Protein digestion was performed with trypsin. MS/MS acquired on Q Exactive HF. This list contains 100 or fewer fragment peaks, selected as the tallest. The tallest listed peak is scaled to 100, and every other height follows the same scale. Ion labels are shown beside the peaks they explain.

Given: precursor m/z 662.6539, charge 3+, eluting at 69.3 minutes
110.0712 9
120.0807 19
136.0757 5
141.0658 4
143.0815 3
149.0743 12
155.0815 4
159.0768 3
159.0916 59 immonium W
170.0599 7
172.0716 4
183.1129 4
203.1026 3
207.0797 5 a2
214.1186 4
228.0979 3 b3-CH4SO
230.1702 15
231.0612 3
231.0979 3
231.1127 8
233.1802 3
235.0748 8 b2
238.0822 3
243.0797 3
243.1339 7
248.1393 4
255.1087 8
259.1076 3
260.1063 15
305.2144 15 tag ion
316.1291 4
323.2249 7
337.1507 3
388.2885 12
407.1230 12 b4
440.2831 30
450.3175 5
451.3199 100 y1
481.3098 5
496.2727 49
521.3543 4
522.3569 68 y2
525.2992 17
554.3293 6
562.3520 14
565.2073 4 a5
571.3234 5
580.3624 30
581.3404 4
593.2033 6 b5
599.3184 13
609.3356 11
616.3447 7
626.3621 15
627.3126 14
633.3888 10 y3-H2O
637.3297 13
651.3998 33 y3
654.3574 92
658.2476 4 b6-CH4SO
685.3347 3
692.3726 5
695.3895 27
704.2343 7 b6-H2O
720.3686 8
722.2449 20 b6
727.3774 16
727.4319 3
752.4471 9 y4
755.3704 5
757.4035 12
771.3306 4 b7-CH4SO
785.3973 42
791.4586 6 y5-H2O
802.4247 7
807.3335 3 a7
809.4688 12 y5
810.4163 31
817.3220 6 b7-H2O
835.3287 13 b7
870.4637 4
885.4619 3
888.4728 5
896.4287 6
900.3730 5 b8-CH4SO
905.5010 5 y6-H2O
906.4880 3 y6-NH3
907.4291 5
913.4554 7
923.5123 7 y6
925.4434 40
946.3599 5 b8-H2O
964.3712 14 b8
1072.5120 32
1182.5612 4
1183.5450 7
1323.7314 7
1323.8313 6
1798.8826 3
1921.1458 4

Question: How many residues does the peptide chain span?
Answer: The peptide is 15 residues long.

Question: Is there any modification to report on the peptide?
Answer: Yes; oxidation on M1 and a TMTpro tag on K15.

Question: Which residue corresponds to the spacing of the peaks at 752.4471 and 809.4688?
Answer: Peak-to-peak difference 57.0217; matches glycine (G), residue mass 57.0215.

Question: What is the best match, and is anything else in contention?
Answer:
* M(+15.99)SGDWELEVNGTEAK(+304.21): 99%

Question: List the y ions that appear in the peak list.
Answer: y1, y2, y3, y4, y5 and y6.